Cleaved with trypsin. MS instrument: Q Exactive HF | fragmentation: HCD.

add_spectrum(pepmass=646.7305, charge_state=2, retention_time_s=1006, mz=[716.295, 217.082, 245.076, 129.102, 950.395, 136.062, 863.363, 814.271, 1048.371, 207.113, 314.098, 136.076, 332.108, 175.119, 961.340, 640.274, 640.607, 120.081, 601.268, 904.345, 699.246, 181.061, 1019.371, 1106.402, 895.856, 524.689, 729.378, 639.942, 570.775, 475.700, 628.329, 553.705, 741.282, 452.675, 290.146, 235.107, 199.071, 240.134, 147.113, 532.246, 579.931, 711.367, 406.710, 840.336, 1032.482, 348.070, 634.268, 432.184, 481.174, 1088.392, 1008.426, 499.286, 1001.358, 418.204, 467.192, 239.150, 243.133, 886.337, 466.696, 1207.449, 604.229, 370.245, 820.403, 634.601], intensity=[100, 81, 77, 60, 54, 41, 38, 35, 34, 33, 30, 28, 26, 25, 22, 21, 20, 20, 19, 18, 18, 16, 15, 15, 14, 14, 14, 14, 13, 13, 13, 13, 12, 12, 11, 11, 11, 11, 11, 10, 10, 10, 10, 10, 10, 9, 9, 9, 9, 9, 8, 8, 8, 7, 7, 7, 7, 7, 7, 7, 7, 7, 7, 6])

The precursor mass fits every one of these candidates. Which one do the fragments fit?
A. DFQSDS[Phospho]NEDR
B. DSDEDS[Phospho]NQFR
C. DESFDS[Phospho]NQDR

The answer is DESFDS[Phospho]NQDR, option C.

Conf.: high
Explained peaks:
* 120.08 = Imm-F
* 175.12 = y1
* 207.11 = internal-SF-CO
* 217.08 = a2
* 235.11 = internal-SF
* 245.08 = b2
* 290.15 = y2
* 314.10 = b3-H2O
* 332.11 = b3
* 418.20 = y3
* 432.18 = y7-H3PO4++
* 475.70 = y8-H3PO4++
* 481.17 = y7++
* 524.69 = y8++
* 532.25 = y4
* 601.27 = y5-H3PO4
* 699.25 = y5
* 716.30 = y6-H3PO4
* 814.27 = y6
* 863.36 = y7-H3PO4
* 950.40 = y8-H3PO4
* 961.34 = y7
* 1048.37 = y8